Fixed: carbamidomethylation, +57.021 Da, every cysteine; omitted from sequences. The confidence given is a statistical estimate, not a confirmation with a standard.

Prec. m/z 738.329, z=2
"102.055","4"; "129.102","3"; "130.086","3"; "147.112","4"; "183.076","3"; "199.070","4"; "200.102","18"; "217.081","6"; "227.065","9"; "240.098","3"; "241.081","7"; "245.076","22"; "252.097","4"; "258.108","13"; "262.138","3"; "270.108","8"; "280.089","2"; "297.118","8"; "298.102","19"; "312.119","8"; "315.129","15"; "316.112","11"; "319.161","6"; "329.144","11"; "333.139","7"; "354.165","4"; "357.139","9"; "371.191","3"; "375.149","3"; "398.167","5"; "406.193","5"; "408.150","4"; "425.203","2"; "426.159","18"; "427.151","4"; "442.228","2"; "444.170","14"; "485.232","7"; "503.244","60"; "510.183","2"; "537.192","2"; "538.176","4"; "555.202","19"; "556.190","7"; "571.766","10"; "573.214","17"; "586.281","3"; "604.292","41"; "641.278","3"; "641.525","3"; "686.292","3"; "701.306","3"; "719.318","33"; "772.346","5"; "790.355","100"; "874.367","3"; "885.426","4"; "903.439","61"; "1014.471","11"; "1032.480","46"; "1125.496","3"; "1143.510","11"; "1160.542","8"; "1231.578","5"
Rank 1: EDAQEIADTPSGDK - near certain
PTMs: none | Chemical formula: C59H94N16O28 | Theoretical neutral mass: 1474.6423 Da | Bonds covered: 12 of 13 | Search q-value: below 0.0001 | Observed mass: 1474.643 Da
Interpreted peaks:
* 102.055 = a1
* 129.102 = y1-H2O
* 130.086 = y1-NH3
* 147.112 = y1
* 200.102 = AQ internal
* 217.081 = a2
* 227.065 = b2-H2O
* 240.098 = QE-H2O internal
* 245.076 = b2
* 258.108 = QE internal
* 262.138 = y2
* 298.102 = b3-H2O
* 315.129 = DAQ internal
* 316.112 = b3
* 319.161 = y3
* 329.144 = AQE internal
* 357.139 = PSGD internal
* 371.191 = QEI internal
* 406.193 = y4
* 426.159 = b4-H2O
* 442.228 = AQEI internal
* 444.170 = b4
* 485.232 = y5-H2O
* 503.244 = y5
* 555.202 = b5-H2O
* 556.190 = b5-NH3
* 571.766 = y11-H2O++
* 573.214 = b5
* 586.281 = y6-H2O
* 604.292 = y6
* 686.292 = b6
* 701.306 = y7-H2O
* 719.318 = y7
* 772.346 = y8-H2O
* 790.355 = y8
* 885.426 = y9-H2O
* 903.439 = y9
* 1014.471 = y10-H2O
* 1032.480 = y10
* 1143.510 = y11-NH3
* 1160.542 = y11
* 1231.578 = y12

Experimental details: Organism: Canis lupus lupus. Recorded for this sample: material: periodontal ligament stem cells. Digestion protease: trypsin. Spectrometer: Q Exactive.